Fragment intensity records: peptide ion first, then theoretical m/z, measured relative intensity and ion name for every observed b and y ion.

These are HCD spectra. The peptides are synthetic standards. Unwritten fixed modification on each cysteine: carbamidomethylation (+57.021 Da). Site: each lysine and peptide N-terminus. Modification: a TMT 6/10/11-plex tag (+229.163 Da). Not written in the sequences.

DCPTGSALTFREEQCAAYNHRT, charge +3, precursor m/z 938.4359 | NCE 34
[276.167] 7 y2+
[345.197] 100 b1+
[413.226] 19 y3+
[505.228] 34 b2+
[527.268] 11 y4+
[602.281] 7 b3+
[690.332] 18 y5+
[718.364] 8 b11++
[760.350] 16 b5+
[761.369] 12 y6+
[832.406] 16 y7+
[847.382] 34 b6+
[911.436] 17 b14++
[918.419] 33 b7+
[991.451] 16 b15++
[992.437] 19 y8+
[1026.969] 14 b16++
[1027.479] 18 y17++
[1031.503] 14 b8+
[1062.488] 21 b17++
[1120.495] 17 y9+
[1155.040] 31 y20++
[1201.041] 27 b19++
[1235.055] 35 y21++
[1249.538] 12 y10+
[1269.571] 16 b20++
[1378.580] 10 y11+

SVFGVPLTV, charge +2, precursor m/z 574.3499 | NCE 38
[118.086] 3 y1+
[219.134] 34 y2+
[317.202] 7 b1+
[332.218] 2 y3+
[416.271] 12 b2+
[429.271] 11 y4+
[563.339] 13 b3+
[620.361] 100 b4+
[719.429] 98 b5+
[816.482] 3 b6+
[929.566] 8 b7+

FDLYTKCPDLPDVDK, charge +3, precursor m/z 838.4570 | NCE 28
[376.276] 41 y1+
[377.239] 6 b1+
[401.729] 2 y5++
[491.303] 8 y2+
[492.266] 29 b2+
[590.371] 23 y3+
[605.350] 8 b3+
[613.863] 11 b6++
[644.326] 1 y9++
[693.878] 20 b7++
[705.398] 5 y4+
[742.405] 1 b8++
[768.413] 9 b4+
[799.918] 100 b9++
[802.451] 42 y5+
[822.955] 3 y10++
[856.460] 23 b10++
[869.461] 4 b5+
[873.479] 5 y11++
[904.987] 1 b11++
[915.535] 35 y6+
[955.011] 5 y12++
[962.500] 18 b12++
[1011.553] 12 y13++
[1012.034] 13 b13++
[1030.562] 2 y7+
[1069.066] 6 y14++
[1069.548] 18 b14++
[1127.615] 19 y8+
[1226.719] 2 b6+
[1287.645] 6 y9+
[1386.749] 2 b7+
[1598.829] 5 b9+
[1711.913] 2 b10+

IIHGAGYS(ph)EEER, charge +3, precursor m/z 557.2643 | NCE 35
[175.119] 30 y1+
[297.202] 76 b3++
[304.162] 22 y2+
[325.713] 97 b4++
[343.254] 31 b1+
[361.232] 30 b5++
[389.742] 34 b6++
[433.204] 9 y3+
[456.338] 100 b2+
[471.274] 4 b7++
[562.247] 9 y4+
[593.397] 16 b3+
[650.419] 5 b4+
[721.456] 3 b5+
[729.245] 3 y5+
[778.477] 4 b6+

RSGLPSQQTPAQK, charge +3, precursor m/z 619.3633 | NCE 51
[193.639] 7 b1++
[237.155] 6 b2++
[265.666] 29 b3++
[322.208] 16 b4++
[336.716] 3 y4++
[370.734] 32 b5++
[376.276] 100 y1+
[386.271] 29 b1+
[414.250] 22 b6++
[473.303] 8 b2+
[478.280] 29 b7++
[504.334] 72 y2+
[515.298] 16 y7++
[530.325] 31 b3+
[542.309] 3 b8++
[575.371] 76 y3+
[643.409] 38 b4+
[672.424] 67 y4+
[740.462] 2 b5+
[773.472] 7 y5+
[827.494] 26 b6+
[955.552] 12 b7+
[1083.611] 2 b8+

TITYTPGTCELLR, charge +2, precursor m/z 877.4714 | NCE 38
[175.119] 76 y1+
[288.203] 10 y2+
[331.218] 100 b1+
[401.287] 28 y3+
[444.302] 49 b2+
[530.330] 6 y4+
[545.350] 53 b3+
[708.413] 37 b4+
[809.461] 66 b5+
[848.429] 6 y7+
[945.482] 53 y8+
[963.535] 4 b7+
[1046.530] 18 y9+
[1064.583] 4 b8+
[1209.593] 15 y10+
[1224.613] 1 b9+
[1310.641] 25 y11+
[1353.656] 6 b10+
[1423.725] 16 y12+
[1466.740] 2 b11+
[1579.824] 4 b12+

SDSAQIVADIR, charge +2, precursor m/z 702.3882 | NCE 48
[175.119] 48 y1+
[288.203] 100 y2+
[317.202] 6 b1+
[403.230] 1 y3+
[432.229] 21 b2+
[519.261] 15 b3+
[544.291] 1 y10++
[590.298] 17 b4+
[718.357] 30 b5+
[831.441] 5 b6+
[930.509] 1 b7+
[972.547] 3 y9+

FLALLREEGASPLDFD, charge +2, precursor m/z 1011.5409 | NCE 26
[281.113] 1 y2+
[377.239] 7 b1+
[396.140] 1 y3+
[490.323] 6 b2+
[561.360] 4 b3+
[601.361] 6 b8++
[606.277] 17 y5+
[665.390] 3 b10++
[674.444] 4 b4+
[693.309] 6 y6+
[708.906] 7 b11++
[757.432] 1 b12++
[787.528] 3 b5+
[813.974] 14 b13++
[821.368] 2 y8+
[871.488] 100 b14++
[943.629] 1 b6+
[945.022] 24 b15++
[950.410] 1 y9+
[1072.672] 1 b7+
[1201.714] 3 b8+
[1235.554] 2 y11+
[1329.773] 4 b10+
[1348.638] 1 y12+
[1416.805] 5 b11+
[1532.759] 1 y14+

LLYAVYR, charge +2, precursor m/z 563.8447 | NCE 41
[175.119] 100 y1+
[338.182] 9 y2+
[343.254] 51 b1+
[437.251] 6 y3+
[456.338] 51 b2+
[508.288] 10 y4+
[619.402] 71 b3+
[671.351] 14 y5+
[690.439] 86 b4+
[784.435] 30 y6+
[789.507] 23 b5+

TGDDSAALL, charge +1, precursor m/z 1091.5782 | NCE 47
[316.223] 1 y3+
[331.218] 27 b1+
[387.260] 2 y4+
[388.239] 11 b2+
[503.266] 48 b3+
[618.293] 100 b4+
[704.346] 2 y7+
[705.325] 28 b5+
[776.362] 8 b6+

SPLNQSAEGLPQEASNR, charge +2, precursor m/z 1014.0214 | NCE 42
[175.119] 37 y1+
[289.162] 8 y2+
[317.202] 100 b1+
[376.194] 10 y3+
[414.255] 6 b2+
[447.231] 48 y4+
[527.339] 20 b3+
[576.274] 10 y5+
[641.382] 20 b4+
[704.332] 3 y6+
[769.441] 11 b5+
[801.385] 38 y7+
[856.473] 9 b6+
[914.469] 4 y8+
[927.510] 5 b7+
[971.490] 24 y9+
[1056.552] 6 b8+
[1100.533] 6 y10+
[1113.574] 14 b9+
[1171.570] 8 y11+
[1226.658] 4 b10+
[1258.602] 9 y12+
[1386.661] 2 y13+
[1500.704] 3 y14+
[1613.788] 1 y15+
[1710.841] 3 y16+